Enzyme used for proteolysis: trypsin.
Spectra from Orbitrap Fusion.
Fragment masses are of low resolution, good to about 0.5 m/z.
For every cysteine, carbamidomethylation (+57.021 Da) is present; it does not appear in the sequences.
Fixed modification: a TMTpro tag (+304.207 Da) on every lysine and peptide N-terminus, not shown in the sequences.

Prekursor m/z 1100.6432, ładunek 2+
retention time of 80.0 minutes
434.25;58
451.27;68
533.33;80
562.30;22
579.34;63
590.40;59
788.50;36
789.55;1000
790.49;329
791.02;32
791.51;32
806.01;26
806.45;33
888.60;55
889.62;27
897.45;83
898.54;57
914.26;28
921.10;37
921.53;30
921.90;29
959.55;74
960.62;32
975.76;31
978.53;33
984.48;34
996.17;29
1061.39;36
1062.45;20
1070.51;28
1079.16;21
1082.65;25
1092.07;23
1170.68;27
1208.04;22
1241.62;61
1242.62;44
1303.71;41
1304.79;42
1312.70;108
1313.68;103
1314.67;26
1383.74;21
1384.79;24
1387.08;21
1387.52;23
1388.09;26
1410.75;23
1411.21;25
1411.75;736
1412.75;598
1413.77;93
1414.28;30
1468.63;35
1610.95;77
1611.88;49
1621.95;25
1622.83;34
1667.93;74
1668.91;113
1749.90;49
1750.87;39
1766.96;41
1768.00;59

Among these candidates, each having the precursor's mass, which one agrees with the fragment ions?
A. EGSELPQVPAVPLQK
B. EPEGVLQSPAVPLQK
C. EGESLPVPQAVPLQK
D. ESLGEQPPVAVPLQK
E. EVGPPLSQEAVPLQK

Option E. Per candidate, the matched b and y ions number 13 for A, 13 for B, 13 for C, 12 for D and 20 for E.

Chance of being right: 99%
What each peak is:
mz,ion
451.27,y_1
579.34,y_2
789.55,y_4
888.60,y_5
959.55,y_6
1303.71,y_9
1610.95,y_12
806.01,y_12²⁺
1667.93,y_13
1766.96,y_14
533.33,b_2
590.40,b_3
897.45,b_6
984.48,b_7
1241.62,b_9
1312.70,b_10
1411.75,b_11
1621.95,b_13
1383.74,a_11
790.49,y_4 isotope
889.62,y_5 isotope
898.54,b_6 isotope
960.62,y_6 isotope
1242.62,b_9 isotope
1313.68,b_10 isotope
1412.75,b_11 isotope
1611.88,y_12 isotope